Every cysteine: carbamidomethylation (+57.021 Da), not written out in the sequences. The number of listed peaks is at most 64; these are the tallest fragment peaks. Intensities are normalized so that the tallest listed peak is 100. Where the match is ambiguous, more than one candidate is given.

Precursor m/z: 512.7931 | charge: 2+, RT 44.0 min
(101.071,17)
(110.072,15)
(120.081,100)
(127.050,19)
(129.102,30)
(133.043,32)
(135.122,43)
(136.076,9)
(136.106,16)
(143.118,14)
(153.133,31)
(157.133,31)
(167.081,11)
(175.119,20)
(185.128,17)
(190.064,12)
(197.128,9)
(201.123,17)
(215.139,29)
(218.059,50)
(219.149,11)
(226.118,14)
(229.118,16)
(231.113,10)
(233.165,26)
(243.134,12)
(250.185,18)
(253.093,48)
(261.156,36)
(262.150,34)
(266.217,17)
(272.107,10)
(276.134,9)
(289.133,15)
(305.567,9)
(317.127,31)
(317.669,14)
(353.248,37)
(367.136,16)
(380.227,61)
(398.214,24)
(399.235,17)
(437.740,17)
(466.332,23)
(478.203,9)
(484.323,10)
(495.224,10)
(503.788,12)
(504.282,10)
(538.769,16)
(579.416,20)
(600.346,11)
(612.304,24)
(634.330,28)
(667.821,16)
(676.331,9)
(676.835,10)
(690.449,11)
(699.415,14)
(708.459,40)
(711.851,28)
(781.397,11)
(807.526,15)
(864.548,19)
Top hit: CGVEIISLK(+6)
Match confidence: 99%
Runners-up: nothing close
Formula: C38[13C]6H79N11O14S
Monoisotopic mass: 1023.5730 Da
Error: -1.3 ppm
Share of listed intensity explained: 32%
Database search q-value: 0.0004
Stretches of unproven order: none
Annotated peaks:
m/z 133.043: a(1)
m/z 135.122: y(1)-H2O
m/z 136.106: y(1)-NH3
m/z 153.133: y(1)
m/z 190.064: a(2)
m/z 218.059: b(2)
m/z 266.217: y(2)
m/z 289.133: a(3)
m/z 317.127: b(3)
m/z 353.248: y(3)
m/z 466.332: y(4)
m/z 503.788: precursor-H2O++
m/z 504.282: precursor-NH3++
m/z 579.416: y(5)
m/z 690.449: y(6)-H2O
m/z 708.459: y(6)
m/z 807.526: y(7)
m/z 864.548: y(8)

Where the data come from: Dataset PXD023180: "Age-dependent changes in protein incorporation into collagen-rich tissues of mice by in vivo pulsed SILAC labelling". Taxonomy: Mus musculus. Sample conditions: treatment: pulsed SILAC heavy lysine diet. Protein cleavage by trypsin. How were the ions fragmented? By HCD.